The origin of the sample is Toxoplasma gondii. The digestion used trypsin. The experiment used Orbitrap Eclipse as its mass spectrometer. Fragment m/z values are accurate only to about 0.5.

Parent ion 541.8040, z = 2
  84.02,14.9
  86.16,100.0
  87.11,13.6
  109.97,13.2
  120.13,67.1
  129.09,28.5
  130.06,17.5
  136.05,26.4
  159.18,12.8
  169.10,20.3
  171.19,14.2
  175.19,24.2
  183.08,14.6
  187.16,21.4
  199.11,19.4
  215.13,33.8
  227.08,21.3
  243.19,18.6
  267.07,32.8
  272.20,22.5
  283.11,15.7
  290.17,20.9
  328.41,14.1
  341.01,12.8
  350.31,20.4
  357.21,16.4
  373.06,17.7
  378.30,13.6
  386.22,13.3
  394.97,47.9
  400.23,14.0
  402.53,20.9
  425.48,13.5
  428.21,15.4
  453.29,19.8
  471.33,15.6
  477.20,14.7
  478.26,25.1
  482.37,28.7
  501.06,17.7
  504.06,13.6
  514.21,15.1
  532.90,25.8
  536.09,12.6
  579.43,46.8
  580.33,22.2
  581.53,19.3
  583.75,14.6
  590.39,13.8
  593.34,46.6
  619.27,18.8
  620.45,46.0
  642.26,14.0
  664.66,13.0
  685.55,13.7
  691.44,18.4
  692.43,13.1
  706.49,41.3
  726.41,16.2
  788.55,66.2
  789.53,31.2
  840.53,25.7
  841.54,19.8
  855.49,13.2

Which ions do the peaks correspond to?
* 175.19 = y1
* 272.20 = y2
* 482.37 = y4
* 579.43 = y5
* 726.41 = y6
* 840.53 = y7
* 243.19 = b2
* 357.21 = b3
* 215.13 = a2
* 532.90 = p-18^2+
* 120.13 = imm(F)
* 580.33 = y5 13C

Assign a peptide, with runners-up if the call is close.
LENFPPLPR
Probability: 99%

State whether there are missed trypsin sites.
No, none.